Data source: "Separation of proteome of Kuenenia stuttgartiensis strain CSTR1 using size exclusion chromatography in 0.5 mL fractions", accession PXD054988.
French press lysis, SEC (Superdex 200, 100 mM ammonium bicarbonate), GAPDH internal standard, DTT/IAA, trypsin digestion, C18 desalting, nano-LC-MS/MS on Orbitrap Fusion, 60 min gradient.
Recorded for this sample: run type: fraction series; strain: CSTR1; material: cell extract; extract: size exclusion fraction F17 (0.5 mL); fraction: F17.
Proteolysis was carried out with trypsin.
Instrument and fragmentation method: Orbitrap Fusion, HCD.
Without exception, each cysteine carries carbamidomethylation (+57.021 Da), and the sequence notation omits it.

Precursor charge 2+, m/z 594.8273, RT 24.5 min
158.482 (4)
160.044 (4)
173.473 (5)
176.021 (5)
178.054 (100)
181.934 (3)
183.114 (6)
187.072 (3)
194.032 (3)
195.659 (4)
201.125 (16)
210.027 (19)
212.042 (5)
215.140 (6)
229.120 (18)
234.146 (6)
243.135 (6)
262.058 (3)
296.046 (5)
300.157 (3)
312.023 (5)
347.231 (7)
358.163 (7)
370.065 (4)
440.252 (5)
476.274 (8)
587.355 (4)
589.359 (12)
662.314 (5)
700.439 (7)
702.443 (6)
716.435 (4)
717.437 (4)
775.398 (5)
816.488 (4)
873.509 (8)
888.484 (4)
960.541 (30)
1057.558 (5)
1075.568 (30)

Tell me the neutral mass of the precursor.
That works out to 1187.640 Da: (m/z − 1.00728) × 2.

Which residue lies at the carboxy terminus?
Lysine, written K.

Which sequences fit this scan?
IDSGNLLELSK
Est. probability: 99%

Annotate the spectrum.
a_2	201.125
b_2	229.120
y_2	234.146
y_3	347.231
y_4	476.274
y_5	589.359
y_6	702.443
y_7	816.488
y_8	873.509
y_9	960.541
y_10-H2O	1057.558
y_10	1075.568

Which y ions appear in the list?
y2, y3, y4, y5, y6, y7, y8, y9 and y10.

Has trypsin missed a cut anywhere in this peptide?
Count: 0.